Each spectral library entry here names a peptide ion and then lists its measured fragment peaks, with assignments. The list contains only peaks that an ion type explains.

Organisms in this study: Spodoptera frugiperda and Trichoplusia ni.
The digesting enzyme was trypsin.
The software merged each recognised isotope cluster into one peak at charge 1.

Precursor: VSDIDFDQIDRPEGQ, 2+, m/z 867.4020
BEGIN PEAKS
120.081: 23 Imm-F
147.076: 14 y1
159.112: 21 a2
169.097: 16 b2-H2O
187.071: 10 y2-NH3
187.107: 28 b2
201.123: 64 internal DI-CO
203.066: 14 internal SD
204.098: 13 y2
227.102: 18 internal PE
229.118: 36 internal DI
235.107: 12 internal DF-CO
263.102: 18 internal DF
284.123: 74 b3-H2O
302.134: 100 b3
316.150: 12 internal SDI
344.144: 22 internal DID
430.192: 34 y4
431.177: 26 internal SDID
530.244: 10 b5
586.294: 66 y5
701.324: 63 y6
814.402: 50 y7
925.436: 29 y8-NH3
942.460: 63 y8
1057.488: 68 y9
1204.556: 65 y10
1302.563: 12 y11-NH3
1304.601: 14 b11
1319.583: 91 y11
END PEAKS
Conf.: 0.99

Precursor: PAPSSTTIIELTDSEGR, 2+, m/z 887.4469
BEGIN PEAKS
141.102: 32 a2
157.097: 13 internal PS-CO
167.082: 6 internal PS-H2O
169.097: 31 b2
175.119: 20 y1
185.092: 22 internal PS
232.140: 17 y2
254.114: 24 internal PSS-H2O
256.130: 4 internal APS
266.151: 4 b3
272.124: 21 internal PSS
353.181: 5 b4
356.220: 3 internal IIE
373.173: 7 internal PSST
422.206: 3 b5-H2O
448.215: 44 y4
474.219: 9 internal PSSTT
563.241: 9 y5
587.303: 10 internal PSSTTI
624.301: 7 b7-H2O
664.286: 20 y6
737.383: 3 b8-H2O
777.373: 35 y7
906.415: 58 y8
1019.500: 100 y9
1132.585: 42 y10
1233.631: 42 y11
1334.679: 25 y12
1421.713: 26 y13
1508.746: 23 y14
1605.796: 36 y15
1676.827: 4 y16
END PEAKS
Conf.: 0.99

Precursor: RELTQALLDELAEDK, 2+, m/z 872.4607
BEGIN PEAKS
129.102: 30 y1-H2O
130.086: 23 y1-NH3
147.113: 36 y1
201.087: 6 internal AE
201.124: 43 internal LD-CO
229.118: 6 internal LD
243.133: 7 internal EL
244.129: 9 y2-H2O
245.076: 11 internal DE
262.141: 51 y2
358.162: 9 internal LDE
373.170: 21 y3-H2O
462.220: 29 y4
628.341: 10 b5
699.378: 30 b6
704.346: 10 y6
784.469: 9 a7
812.464: 39 b7
819.369: 6 y7
897.555: 8 a8
925.550: 25 b8
1023.546: 7 b9-NH3
1040.574: 60 b9
1141.624: 7 a10
1152.591: 6 b10-NH3
1169.617: 57 b10
1254.703: 8 a11
1282.702: 15 b11
1325.741: 15 a12
1353.736: 18 b12
1454.782: 11 a13
1482.782: 21 b13
1597.808: 19 b14
1743.913: 100 parent
END PEAKS
Conf.: 0.99

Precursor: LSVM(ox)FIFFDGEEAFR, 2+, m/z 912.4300
BEGIN PEAKS
120.081: 88 Imm-F
158.093: 6 y1-NH3
173.129: 4 a2
175.119: 34 y1
183.113: 11 b2-H2O
191.118: 18 internal AF-CO
201.124: 13 b2
219.113: 17 internal AF
233.164: 11 internal FI-CO
247.111: 15 internal VM(ox)
261.159: 11 internal FI
267.116: 18 internal M(ox)F-CO
282.182: 16 b3-H2O
295.110: 22 internal M(ox)F
300.191: 6 b3
334.143: 12 internal SVM(ox)
393.222: 11 y3
394.180: 5 internal VM(ox)F
408.194: 28 internal M(ox)FI
447.226: 11 b4
522.265: 13 y4
708.331: 65 y6
823.359: 25 y7
970.431: 38 y8
1117.493: 100 y9
1230.574: 42 y10
1377.652: 39 y11
1460.685: 4 y12-CH4SO
END PEAKS
Conf.: 0.90